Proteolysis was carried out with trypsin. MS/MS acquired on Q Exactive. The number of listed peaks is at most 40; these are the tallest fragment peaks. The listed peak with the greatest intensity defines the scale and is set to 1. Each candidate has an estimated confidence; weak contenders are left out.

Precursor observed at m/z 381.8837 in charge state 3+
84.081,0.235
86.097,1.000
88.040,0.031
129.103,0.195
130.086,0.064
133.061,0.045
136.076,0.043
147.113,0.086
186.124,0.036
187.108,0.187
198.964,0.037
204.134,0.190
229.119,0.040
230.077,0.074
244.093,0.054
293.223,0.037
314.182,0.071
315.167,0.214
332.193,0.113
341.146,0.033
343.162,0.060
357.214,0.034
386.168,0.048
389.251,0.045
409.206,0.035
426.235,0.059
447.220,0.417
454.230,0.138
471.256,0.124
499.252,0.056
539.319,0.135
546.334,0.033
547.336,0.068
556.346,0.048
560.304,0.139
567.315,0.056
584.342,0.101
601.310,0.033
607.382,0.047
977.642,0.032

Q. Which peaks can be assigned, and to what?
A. y1 at 147.113, y2 at 204.134, y3 at 332.193, y4 at 447.220, y5 at 560.304, b3 at 357.214, b4 at 471.256, b5 at 584.342, y1-18 at 129.103, y1-17 at 130.086, y2-18 at 186.124, y2-17 at 187.108, y3-18 at 314.182, y3-17 at 315.167, b4-17 at 454.230, b5-17 at 567.315, a5 at 556.346, internal-ID at 229.119, internal-DN at 230.077, internal-DQ at 244.093, internal-DNL at 343.162, imm(K-17) at 84.081, imm(L/I) at 86.097, imm(D) at 88.040

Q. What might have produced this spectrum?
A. LKDNLIDQGK (near certain)

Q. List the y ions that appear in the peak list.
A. y1, y2, y3, y4 and y5.

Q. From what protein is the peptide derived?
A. Cytoplasmic filament protein A (cfpA, Q9RR47, Treponema phagedenis), residues 251 to 260.

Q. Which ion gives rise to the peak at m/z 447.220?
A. m/z 447.220 represents y4, namely the last 4 residues (DQGK), charge 1+.

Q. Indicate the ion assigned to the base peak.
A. m/z 86.097 is due to imm(L/I), that is, the immonium ion of leucine or isoleucine.